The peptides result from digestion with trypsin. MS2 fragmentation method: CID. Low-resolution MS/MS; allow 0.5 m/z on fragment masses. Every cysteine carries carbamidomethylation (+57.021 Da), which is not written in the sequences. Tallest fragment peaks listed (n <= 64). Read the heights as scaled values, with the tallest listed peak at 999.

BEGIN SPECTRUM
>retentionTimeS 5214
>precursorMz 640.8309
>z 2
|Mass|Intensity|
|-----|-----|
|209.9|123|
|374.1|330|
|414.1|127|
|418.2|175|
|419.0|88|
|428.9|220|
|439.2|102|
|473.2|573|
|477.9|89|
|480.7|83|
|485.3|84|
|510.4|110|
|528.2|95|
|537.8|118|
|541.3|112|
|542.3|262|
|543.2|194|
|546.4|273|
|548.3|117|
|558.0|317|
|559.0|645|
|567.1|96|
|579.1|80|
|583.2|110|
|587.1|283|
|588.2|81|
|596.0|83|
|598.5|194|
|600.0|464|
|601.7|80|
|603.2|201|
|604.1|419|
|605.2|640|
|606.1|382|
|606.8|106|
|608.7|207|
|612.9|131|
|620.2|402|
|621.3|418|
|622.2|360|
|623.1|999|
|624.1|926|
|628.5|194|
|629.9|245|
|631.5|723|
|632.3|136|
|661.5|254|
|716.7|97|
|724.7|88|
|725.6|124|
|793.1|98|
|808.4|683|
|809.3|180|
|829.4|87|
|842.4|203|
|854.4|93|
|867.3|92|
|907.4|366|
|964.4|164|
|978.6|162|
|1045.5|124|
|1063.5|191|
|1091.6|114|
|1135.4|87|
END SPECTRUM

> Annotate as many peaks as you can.
y4 (418.2); y5 +Q (546.4); y6 +D (661.5); y7 +F (808.4); y8 +V (907.4); y9 +A (978.6); y10 +L (1091.6); b3 +[Acetyl]-M[Oxidation]LA (374.1); b4 +V (473.2); b5 +F (620.2); b8 +DQT (964.4); b9 +V (1063.5); y5-H2O (528.2); b9-H2O (1045.5); precursor-H2O²⁺ (631.5); y7 iso1 (809.3)

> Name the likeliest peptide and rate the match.
[Acetyl]-M[Oxidation]LAVFDQTVAK
Confidence: 0.99
Other possibilities: none